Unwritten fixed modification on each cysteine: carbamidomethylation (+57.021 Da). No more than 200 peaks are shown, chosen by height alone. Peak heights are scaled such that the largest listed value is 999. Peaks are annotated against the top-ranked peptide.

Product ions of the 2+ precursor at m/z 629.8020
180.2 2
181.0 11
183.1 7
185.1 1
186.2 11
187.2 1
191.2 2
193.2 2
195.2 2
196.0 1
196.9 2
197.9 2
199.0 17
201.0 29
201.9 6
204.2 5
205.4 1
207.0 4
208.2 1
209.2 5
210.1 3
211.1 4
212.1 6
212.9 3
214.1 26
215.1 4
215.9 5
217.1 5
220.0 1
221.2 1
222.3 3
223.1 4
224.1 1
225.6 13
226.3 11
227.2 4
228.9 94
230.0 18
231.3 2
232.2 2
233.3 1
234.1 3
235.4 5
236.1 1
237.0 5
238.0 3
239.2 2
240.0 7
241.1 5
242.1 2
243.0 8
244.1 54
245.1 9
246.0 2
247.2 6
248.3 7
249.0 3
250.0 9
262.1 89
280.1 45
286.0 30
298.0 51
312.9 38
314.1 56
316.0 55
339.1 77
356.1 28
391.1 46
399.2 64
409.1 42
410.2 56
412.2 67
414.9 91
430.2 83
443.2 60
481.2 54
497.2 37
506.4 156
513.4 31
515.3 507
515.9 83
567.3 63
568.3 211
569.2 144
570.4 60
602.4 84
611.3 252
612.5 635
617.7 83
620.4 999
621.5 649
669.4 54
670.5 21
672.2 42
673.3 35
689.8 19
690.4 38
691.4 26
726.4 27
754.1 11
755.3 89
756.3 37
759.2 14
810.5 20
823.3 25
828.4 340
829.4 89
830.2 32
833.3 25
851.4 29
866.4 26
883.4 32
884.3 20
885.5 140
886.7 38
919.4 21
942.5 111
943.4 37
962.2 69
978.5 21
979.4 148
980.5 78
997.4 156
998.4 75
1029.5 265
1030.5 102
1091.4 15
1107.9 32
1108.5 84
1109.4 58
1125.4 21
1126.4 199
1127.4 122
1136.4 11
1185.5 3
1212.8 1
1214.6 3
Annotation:
mz,ion
280.1,y2 +EK(+4.03)
409.1,y3 +E
569.2,y4 +C
755.3,y5 +W
883.4,y6 +Q
997.4,y7 +N
1126.4,y8 +E
262.1,b2 +K(+4.03)E
690.4,b5 +NQW
979.4,b7 +CE
1108.5,b8 +E
391.1,y3-H2O
866.4,y6-NH3
244.1,b2-H2O
672.2,b5-H2O
833.3,b6-NH3
620.4,p-H2O(2+)
570.4,y4+i
756.3,y5+i
884.3,y6+i
980.5,b7+i
998.4,y7+i
1127.4,y8+i
Top hit: K(+4.03)ENQWCEEK(+4.03) (confident)
Mods: a SILAC label on K1 and a SILAC label on K9
Calculated monoisotopic mass: 1257.5900 Da
Precursor mass error: -0.4 ppm
Explained intensity: 32%
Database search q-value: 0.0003

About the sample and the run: organism=Homo sapiens. Sample details: strain: Flp-In T-REx 293; material: cells; time: 3 h induction. enzyme=trypsin. MS instrument: LTQ Orbitrap Elite. MS2 resolution: low (0.5 m/z tolerance).